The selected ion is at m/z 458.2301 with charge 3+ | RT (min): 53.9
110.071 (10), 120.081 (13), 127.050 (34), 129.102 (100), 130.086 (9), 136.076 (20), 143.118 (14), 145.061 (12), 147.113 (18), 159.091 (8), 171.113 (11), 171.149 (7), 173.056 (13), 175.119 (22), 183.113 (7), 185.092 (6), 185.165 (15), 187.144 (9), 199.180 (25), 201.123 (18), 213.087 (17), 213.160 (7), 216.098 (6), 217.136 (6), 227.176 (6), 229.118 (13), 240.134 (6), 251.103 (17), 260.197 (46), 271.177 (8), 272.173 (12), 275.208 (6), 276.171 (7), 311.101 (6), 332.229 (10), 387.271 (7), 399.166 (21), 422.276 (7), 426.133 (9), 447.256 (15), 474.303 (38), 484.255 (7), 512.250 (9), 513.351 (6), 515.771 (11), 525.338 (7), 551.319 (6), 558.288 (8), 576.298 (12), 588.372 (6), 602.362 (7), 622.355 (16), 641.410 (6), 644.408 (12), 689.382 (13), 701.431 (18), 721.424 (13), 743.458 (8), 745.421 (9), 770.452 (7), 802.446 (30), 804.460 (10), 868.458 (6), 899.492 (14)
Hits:
#1 GDPDWILEN[Deamidated]GKK: 0.90
Mass error: +1.0 ppm
Share of listed intensity explained: 25%
Bond coverage: 7 of 11
Order not shown by the fragments: G1-D2, P3-I6
Marked peaks: 129.10 is y1-18, 147.11 is y1, 447.26 is y4, 689.38 is y6, 173.06 is b2, 145.06 is a2, 576.30 is y5, 332.23 is y3, 130.09 is y1-17, 159.09 is imm W, 558.29 is y5-18, 275.21 is y2

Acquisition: Digestion: trypsin. Data were collected with HCD fragmentation on Orbitrap Exploris 480.